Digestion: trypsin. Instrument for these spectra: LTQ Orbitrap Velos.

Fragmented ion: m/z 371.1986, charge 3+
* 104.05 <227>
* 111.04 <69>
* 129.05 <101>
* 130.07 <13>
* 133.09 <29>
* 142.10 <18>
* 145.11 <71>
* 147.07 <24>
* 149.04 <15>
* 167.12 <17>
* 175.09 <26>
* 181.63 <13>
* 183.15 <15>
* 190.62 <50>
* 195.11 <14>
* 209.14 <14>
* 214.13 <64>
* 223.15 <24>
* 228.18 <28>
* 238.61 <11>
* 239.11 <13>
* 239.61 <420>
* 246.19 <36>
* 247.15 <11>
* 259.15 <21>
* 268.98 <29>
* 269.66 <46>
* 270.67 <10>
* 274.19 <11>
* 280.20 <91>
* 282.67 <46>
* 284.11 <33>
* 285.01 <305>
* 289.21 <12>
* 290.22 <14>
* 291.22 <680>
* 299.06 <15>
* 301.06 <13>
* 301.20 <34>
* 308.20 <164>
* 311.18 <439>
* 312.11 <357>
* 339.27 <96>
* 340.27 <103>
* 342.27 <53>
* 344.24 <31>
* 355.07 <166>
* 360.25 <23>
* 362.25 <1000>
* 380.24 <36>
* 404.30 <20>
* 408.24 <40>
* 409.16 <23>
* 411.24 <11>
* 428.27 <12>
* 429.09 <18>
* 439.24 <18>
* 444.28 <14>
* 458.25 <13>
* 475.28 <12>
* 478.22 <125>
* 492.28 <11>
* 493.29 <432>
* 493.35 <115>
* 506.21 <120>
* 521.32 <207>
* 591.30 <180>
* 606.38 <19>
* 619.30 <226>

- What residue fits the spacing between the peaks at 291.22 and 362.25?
  It works out to 71.03, which fits alanine (A) (residue mass 71.04).

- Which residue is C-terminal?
  Lysine, K.

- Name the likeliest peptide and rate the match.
  (itraq4)-S(ph)PPLMAK(itraq4) [99%]

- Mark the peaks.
  104.05: immonium M
145.11: intact tag
167.12: internal-PP-CO
181.63: y2++
195.11: internal-PP
247.15: y3++
274.19: y1-NH3
284.11: a1
291.22: y1
308.20: internal-PPL
311.18: b2-H3PO4
312.11: b1
344.24: y2-H2O
362.25: y2
408.24: b3-H3PO4
409.16: b2
439.24: internal-PPLM
475.28: y3-H2O
478.22: a3
506.21: b3
521.32: b4-H3PO4
591.30: a4
606.38: y4
619.30: b4

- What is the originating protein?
  DENN domain-containing protein 4C (DENND4C, Q5VZ89), residues 741 to 747.

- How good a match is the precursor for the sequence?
  The error is -1.1 ppm relative to the theoretical m/z of 371.1990.

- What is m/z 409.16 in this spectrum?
  The annotation at m/z 409.16 is b2, which stands for the first 2 residues (SP), charge 1+.